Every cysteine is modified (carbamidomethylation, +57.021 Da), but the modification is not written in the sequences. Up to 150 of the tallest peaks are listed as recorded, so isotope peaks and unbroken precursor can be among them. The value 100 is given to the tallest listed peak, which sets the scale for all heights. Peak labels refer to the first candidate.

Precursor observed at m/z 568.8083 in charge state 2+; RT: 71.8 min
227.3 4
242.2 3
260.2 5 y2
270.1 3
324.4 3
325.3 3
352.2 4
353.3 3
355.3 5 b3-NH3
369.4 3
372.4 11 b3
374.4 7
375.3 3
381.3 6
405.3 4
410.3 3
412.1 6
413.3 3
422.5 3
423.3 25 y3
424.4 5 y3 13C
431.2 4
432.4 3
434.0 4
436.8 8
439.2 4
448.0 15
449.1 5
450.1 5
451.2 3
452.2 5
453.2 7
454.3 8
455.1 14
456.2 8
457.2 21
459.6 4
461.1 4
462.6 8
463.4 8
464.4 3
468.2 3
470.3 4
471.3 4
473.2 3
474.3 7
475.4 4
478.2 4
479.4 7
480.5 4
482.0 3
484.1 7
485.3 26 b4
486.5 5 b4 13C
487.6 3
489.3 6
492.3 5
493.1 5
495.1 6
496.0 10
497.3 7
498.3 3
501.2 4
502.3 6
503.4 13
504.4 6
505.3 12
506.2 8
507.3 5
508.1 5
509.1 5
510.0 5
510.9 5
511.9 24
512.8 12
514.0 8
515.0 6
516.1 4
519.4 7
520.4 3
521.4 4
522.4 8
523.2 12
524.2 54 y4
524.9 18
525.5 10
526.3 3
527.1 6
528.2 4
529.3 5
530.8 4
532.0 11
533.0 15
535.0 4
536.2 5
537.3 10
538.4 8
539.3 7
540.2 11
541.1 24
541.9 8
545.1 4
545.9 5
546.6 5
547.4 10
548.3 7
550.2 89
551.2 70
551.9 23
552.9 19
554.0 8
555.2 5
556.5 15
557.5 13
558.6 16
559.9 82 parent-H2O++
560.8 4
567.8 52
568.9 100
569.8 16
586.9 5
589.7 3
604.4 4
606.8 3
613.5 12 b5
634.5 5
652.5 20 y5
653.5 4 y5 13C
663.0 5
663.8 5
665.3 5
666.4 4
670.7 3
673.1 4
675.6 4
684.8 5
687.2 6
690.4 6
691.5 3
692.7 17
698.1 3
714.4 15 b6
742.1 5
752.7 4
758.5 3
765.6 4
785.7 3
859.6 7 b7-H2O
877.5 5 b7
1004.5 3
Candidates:
#1 [Gln->pyro-Glu]-QLFLQTYAR[Methyl] | 0.98
Molecular formula: C54H81N13O14; Calculated mass: 1135.6026 Da; Precursor mass error: -0.5 ppm; Backbone bonds with an ion: 5 of 8; Protein match: Coatomer subunit alpha (COPA, P53621); Position in protein: 957-965; Species: Homo sapiens; Observed mass: 1135.602 Da

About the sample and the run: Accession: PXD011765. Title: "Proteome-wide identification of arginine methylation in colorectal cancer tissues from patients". The sample material stems from Homo sapiens. Sample conditions: material: colon tumour tissue, pooled from 10 patients; clinical group: colorectal cancer stage II and III. For digestion, trypsin was used. Fragment spectra were generated by CID and measured on LTQ Orbitrap Velos. Fragment m/z values are accurate only to about 0.5.